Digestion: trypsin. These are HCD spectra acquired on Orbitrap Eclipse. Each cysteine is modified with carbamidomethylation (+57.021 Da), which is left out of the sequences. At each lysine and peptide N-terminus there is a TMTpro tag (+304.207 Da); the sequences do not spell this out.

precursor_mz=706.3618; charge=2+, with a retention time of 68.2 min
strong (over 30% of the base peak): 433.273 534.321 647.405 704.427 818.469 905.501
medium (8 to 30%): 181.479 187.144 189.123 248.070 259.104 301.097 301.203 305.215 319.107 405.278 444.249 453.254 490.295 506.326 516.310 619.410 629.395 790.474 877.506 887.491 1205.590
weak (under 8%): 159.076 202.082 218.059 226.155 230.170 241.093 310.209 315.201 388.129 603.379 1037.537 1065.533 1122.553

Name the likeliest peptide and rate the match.
QTIGNSCGTIG (secure)

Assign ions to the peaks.
159.076 is internal GT, 189.123 is y2, 202.082 is internal NS, 218.059 is internal CG, 241.093 is internal GNS-H2O, 248.070 is internal SC, 259.104 is internal GNS, 301.097 is internal CGT-H2O, 305.215 is intact tag, 319.107 is internal CGT, 405.278 is a1, 433.273 is b1, 506.326 is a2, 516.310 is b2-H2O, 534.321 is b2, 619.410 is a3, 629.395 is b3-H2O, 647.405 is b3, 704.427 is b4, 790.474 is a5, 818.469 is b5, 877.506 is a6, 887.491 is b6-H2O, 905.501 is b6, 1037.537 is a7, 1065.533 is b7, 1122.553 is b8, 1205.590 is b9-H2O